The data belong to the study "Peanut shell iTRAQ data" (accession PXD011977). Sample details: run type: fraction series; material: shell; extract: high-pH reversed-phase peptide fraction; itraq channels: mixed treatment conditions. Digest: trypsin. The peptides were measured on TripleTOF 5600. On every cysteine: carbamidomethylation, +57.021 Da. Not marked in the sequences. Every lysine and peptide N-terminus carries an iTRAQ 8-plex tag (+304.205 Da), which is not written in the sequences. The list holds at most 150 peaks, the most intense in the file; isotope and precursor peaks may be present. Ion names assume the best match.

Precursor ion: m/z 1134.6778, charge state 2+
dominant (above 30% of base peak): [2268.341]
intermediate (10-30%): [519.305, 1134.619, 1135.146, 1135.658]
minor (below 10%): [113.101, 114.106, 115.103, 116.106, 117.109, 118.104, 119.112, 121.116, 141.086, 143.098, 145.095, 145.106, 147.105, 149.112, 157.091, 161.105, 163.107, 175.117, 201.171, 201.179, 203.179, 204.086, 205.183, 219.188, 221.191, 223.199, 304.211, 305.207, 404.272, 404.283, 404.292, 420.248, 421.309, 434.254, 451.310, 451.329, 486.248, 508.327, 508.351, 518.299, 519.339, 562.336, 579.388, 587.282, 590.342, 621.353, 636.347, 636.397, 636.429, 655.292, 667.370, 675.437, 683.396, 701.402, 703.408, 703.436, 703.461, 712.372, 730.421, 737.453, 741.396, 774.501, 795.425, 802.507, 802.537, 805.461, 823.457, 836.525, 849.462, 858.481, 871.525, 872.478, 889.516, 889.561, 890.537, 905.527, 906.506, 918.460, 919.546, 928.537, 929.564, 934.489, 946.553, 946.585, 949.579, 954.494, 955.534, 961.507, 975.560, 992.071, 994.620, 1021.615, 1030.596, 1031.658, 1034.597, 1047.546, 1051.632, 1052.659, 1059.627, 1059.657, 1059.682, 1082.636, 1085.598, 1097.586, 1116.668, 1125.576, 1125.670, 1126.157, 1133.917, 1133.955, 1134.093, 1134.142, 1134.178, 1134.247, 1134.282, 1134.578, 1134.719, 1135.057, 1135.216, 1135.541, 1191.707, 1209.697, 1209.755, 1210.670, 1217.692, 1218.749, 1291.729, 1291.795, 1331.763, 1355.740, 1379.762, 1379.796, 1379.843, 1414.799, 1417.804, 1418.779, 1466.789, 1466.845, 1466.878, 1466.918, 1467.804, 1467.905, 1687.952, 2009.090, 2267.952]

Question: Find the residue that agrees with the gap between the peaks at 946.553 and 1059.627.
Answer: The separation is 113.074, consistent with leucine or isoleucine (L/I) at residue mass 113.084.

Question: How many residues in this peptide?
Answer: A total of 19 residues.

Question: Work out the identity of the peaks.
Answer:
451.310,y1 +K
508.351,y2 +G
579.388,y3 +A
636.397,y4 +G
737.453,y5 +T
836.525,y6 +V
1209.697,y11
1379.796,y13 +GI
1466.789,y14 +S
404.283,b1 +V
519.305,b2 +D
590.342,b3 +A
703.436,b4 +L
802.507,b5 +V
889.516,b6 +S
946.553,b7 +G
1059.627,b8 +I
1116.668,b9 +G
1217.692,b10 +T
1331.763,b12 +GG
919.546,y7-H2O
1034.597,y9-NH3
871.525,b6-H2O
928.537,b7-H2O
1414.799,b13-H2O
675.437,a4
774.501,a5
1125.670,precursor-H2O²⁺
1126.157,precursor-NH3²⁺
113.101,reporter
114.106,reporter
115.103,reporter
116.106,reporter
117.109,reporter
118.104,reporter
119.112,reporter
121.116,reporter

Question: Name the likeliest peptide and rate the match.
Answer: VDALVSGIGTGGTVTGAGK (0.99)

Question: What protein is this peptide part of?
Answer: Cysteine synthase (Ahy_A09g044323, A0A445BK32), residues 176 to 194; it is shared, with other genes numbering 1.